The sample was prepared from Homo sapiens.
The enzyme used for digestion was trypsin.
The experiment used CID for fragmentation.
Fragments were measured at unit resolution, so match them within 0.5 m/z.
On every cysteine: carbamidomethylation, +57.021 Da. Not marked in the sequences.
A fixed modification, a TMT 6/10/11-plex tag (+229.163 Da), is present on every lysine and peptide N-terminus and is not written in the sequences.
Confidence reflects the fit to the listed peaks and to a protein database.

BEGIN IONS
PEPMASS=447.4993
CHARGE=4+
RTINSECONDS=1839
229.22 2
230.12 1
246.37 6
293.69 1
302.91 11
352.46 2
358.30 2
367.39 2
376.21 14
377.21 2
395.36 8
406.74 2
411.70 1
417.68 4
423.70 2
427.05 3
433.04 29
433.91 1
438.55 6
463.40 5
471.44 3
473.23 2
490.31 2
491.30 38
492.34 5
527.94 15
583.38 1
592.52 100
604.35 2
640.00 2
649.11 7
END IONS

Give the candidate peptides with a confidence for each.
HSNLMLEELDK
How sure: 99%

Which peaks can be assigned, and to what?
246.37 = y2^2, 302.91 = y3^2, 376.21 = y1, 377.21 = y1 13C, 463.40 = b6^2, 491.30 = y2, 492.34 = y2 13C, 527.94 = b7^2, 592.52 = b8^2, 604.35 = y3, 649.11 = b9^2